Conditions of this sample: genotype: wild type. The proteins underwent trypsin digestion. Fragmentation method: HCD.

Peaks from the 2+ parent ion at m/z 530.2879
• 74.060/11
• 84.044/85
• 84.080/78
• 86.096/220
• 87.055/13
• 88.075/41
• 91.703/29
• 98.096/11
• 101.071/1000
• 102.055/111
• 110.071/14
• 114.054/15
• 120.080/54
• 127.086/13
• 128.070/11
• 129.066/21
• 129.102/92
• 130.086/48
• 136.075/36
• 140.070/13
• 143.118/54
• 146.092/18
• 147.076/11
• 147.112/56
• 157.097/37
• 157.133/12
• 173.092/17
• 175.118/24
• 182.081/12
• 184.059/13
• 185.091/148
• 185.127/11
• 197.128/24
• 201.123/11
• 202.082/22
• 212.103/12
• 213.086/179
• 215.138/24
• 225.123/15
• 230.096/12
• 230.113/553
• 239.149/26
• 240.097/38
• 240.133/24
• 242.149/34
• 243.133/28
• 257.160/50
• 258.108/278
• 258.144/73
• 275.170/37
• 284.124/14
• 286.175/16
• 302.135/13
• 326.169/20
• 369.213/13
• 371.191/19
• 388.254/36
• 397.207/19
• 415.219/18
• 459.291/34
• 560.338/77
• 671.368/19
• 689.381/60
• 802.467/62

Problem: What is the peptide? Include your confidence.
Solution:
1) (+57.02)-AELETALQK	85%
2) none of these	15%

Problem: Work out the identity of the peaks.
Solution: 101.071 -> a1 | 230.113 -> a2 | 258.108 -> b2 | 86.096 -> Imm-L/I | 102.055 -> Imm-E | 129.102 -> y1-H2O | 84.044 -> Imm-E-H2O | 84.080 -> Imm-K-NH3 | 560.338 -> y5 | 258.144 -> y2-NH3 | 802.467 -> y7 | 689.381 -> y6 | 147.112 -> y1 | 257.160 -> y2-H2O | 130.086 -> y1-NH3 | 240.097 -> b2-H2O | 275.170 -> y2 | 388.254 -> y3 | 459.291 -> y4 | 242.149 -> int. LQ | 243.133 -> int. EL | 215.138 -> int. EL-CO | 129.066 -> b1 | 671.368 -> y6-H2O | 371.191 -> b3 | 415.219 -> int. LETA | 173.092 -> int. TA | 286.175 -> int. TAL | 225.123 -> int. EL-H2O | 284.124 -> int. ETA-H2O | 302.135 -> int. ETA | 157.133 -> int. AL-CO | 185.127 -> int. AL | 74.060 -> Imm-T